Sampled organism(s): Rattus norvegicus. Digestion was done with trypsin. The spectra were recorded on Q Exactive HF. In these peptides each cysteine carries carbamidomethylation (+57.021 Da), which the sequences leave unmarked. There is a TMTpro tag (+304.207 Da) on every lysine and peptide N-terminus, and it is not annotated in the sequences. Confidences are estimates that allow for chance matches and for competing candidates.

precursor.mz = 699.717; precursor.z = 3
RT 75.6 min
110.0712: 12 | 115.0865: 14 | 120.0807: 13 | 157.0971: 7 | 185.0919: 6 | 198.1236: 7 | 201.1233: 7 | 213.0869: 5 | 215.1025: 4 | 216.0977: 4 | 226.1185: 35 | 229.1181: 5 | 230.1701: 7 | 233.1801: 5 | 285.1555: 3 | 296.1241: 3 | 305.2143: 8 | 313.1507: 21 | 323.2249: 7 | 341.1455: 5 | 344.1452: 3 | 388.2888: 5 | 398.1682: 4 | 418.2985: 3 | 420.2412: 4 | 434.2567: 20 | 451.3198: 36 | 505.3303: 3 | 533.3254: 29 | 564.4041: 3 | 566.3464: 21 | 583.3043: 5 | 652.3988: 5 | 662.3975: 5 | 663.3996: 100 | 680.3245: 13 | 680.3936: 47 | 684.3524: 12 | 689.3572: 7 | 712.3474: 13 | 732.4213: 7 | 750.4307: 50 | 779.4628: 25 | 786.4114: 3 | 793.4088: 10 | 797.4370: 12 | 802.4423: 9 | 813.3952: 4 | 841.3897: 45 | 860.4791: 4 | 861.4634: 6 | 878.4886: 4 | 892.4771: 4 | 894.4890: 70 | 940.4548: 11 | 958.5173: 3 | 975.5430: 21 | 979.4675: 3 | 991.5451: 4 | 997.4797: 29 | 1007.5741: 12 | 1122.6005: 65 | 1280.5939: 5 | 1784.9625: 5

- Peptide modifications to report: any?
  No modification to report.

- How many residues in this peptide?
  A total of 13 residues.

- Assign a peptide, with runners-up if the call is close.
  EVFVDIDPQSPDK (99%)

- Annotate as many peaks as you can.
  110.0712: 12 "none" | 115.0865: 14 "none" | 120.0807: 13 "immonium F" | 157.0971: 7 "internal SP-CO" | 185.0919: 6 "internal SP" | 198.1236: 7 "internal PQ-CO" | 201.1233: 7 "internal DI-CO" | 213.0869: 5 "internal DP" | 215.1025: 4 "internal VD" | 216.0977: 4 "internal QS" | 226.1185: 35 "internal PQ" | 229.1181: 5 "internal DI" | 230.1701: 7 "none" | 233.1801: 5 "none" | 285.1555: 3 "none" | 296.1241: 3 "none" | 305.2143: 8 "tag ion" | 313.1507: 21 "internal PQS" | 323.2249: 7 "none" | 341.1455: 5 "internal DPQ" | 344.1452: 3 "internal DID" | 388.2888: 5 "none" | 398.1682: 4 "none" | 418.2985: 3 "none" | 420.2412: 4 "none" | 434.2567: 20 "b_1" | 451.3198: 36 "y_1" | 505.3303: 3 "a_2" | 533.3254: 29 "b_2" | 564.4041: 3 "none" | 566.3464: 21 "y_2" | 583.3043: 5 "none" | 652.3988: 5 "a_3" | 662.3975: 5 "none" | 663.3996: 100 "y_3" | 680.3245: 13 "none" | 680.3936: 47 "b_3" | 684.3524: 12 "none" | 689.3572: 7 "none" | 712.3474: 13 "none" | 732.4213: 7 "y_4-H2O" | 750.4307: 50 "y_4" | 779.4628: 25 "b_4" | 786.4114: 3 "none" | 793.4088: 10 "none" | 797.4370: 12 "none" | 802.4423: 9 "none" | 813.3952: 4 "none" | 841.3897: 45 "none" | 860.4791: 4 "y_5-H2O" | 861.4634: 6 "y_5-NH3" | 878.4886: 4 "y_5" | 892.4771: 4 "none" | 894.4890: 70 "b_5" | 940.4548: 11 "none" | 958.5173: 3 "y_6-NH3" | 975.5430: 21 "y_6" | 979.4675: 3 "none" | 991.5451: 4 "none" | 997.4797: 29 "none" | 1007.5741: 12 "b_6" | 1122.6005: 65 "b_7" | 1280.5939: 5 "none" | 1784.9625: 5 "none"

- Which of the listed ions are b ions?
  b1, b2, b3, b4, b5, b6 and b7.